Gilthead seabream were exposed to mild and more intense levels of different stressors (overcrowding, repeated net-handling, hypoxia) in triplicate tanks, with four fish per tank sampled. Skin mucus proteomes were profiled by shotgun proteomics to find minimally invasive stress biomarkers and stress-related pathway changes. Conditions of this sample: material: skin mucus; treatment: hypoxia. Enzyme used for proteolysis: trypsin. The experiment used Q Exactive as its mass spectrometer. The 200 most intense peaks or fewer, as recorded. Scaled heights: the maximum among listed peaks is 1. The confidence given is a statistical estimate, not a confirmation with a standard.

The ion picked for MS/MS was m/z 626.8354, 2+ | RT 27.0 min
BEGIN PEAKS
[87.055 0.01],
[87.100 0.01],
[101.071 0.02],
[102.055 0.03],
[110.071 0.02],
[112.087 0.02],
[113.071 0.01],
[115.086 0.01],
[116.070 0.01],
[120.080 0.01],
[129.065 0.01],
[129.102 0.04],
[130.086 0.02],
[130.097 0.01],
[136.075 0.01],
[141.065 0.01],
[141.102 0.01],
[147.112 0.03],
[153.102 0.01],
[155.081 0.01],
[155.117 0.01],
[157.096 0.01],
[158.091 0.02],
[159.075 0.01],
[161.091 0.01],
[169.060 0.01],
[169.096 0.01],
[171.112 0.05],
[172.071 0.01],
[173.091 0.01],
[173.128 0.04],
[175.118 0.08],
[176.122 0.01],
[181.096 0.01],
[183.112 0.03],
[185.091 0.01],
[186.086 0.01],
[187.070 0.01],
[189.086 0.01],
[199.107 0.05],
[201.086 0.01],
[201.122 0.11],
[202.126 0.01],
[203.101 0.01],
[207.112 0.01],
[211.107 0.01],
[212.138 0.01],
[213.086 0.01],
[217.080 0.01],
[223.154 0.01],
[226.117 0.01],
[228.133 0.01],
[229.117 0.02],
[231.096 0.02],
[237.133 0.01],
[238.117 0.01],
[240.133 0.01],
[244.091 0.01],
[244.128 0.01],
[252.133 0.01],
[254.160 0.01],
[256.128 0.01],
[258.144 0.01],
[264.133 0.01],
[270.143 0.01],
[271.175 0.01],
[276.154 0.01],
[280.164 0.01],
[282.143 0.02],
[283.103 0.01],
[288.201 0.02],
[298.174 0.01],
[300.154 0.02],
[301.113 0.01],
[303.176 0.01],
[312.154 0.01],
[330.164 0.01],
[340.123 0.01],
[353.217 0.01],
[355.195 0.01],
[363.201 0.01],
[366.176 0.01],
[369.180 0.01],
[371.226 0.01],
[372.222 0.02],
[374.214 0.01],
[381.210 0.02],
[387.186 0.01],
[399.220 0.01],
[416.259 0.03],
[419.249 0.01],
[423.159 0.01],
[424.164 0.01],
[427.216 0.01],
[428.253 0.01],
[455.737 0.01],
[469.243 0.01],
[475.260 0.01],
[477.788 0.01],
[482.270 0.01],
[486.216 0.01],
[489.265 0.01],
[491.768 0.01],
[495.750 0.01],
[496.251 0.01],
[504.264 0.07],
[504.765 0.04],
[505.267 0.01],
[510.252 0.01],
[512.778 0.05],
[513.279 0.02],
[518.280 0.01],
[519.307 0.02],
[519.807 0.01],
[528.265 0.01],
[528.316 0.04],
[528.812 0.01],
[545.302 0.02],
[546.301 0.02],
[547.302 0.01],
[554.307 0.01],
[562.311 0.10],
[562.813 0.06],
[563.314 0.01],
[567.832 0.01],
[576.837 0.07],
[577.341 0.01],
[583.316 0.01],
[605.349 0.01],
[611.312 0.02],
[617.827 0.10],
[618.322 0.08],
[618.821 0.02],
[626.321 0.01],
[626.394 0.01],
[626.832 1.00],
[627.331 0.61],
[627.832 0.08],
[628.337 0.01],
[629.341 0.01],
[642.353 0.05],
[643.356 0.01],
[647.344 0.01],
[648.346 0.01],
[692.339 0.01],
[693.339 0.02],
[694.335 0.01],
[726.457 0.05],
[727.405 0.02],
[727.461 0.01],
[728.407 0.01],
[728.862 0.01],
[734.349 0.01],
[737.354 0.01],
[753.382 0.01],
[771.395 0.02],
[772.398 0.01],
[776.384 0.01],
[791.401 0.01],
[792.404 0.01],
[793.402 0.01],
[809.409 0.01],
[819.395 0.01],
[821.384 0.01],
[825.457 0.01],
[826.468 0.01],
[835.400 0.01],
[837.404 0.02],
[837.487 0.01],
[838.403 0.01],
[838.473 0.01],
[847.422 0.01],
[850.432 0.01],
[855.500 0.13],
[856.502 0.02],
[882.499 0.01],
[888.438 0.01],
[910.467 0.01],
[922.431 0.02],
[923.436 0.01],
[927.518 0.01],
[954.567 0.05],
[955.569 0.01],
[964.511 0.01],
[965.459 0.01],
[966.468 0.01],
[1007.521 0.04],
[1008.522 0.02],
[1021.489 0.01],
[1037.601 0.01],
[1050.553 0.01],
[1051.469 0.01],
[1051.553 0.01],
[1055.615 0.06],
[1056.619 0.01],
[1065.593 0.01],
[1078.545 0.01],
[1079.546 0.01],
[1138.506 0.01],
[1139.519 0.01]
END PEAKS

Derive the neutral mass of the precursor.
Evaluating 2 × (m/z − 1.00728) gives 1251.656 Da.

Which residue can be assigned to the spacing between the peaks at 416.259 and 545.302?
The spacing of 129.043 matches glutamate (E), whose residue mass is 129.043.

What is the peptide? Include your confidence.
1. EVPREPEQLR | secure, 99%

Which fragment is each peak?
imm(Q) (101.071) | a1 (102.055) | imm(R-NH3) (112.087) | y1-NH3 (158.091) | y1 (175.118) | y1 isotope (176.122) | a2 (201.122) | a2 isotope (202.126) | b2-H2O (211.107) | b2 (229.117) | y2-NH3 (271.175) | y2 (288.201) | a3 (298.174) | y3 (416.259) | y7-NH3++ (455.737) | b4 (482.270) | y8-NH3++ (504.264) | y8-NH3++ isotope (504.765) | y8-NH3++ 2nd isotope (505.267) | y8++ (512.778) | y8++ isotope (513.279) | y4 (545.302) | y9++ (562.311) | y9++ isotope (562.813) | y9++ 2nd isotope (563.314) | a5 (583.316) | b5 (611.312) | p-H2O++ (617.827) | p++ (626.832) | y5 (642.353) | y5 isotope (643.356) | int PREPEQ (737.354) | y6-H2O (753.382) | y6 (771.395) | y6 isotope (772.398) | a7 (809.409) | b7-H2O (819.395) | b7 (837.404) | b7 isotope (838.403) | y7-NH3 (910.467) | b8 (965.459) | b8 isotope (966.468) | y8-NH3 (1007.521) | y8-NH3 isotope (1008.522) | a9 (1050.553) | a9 isotope (1051.553) | b9 (1078.545) | b9 isotope (1079.546)
Probable second peptide in the scan: TPTVEVVRPQK [z=2] - y1 (147.112) | b2 (199.107) | b3 (300.154) | y3 (372.222) | b4 (399.220) | b5 (528.265) | b6 (627.331) | y6 (726.457) | y7 (855.500) | b8 (882.499) | y8 (954.567) | y9 (1055.615)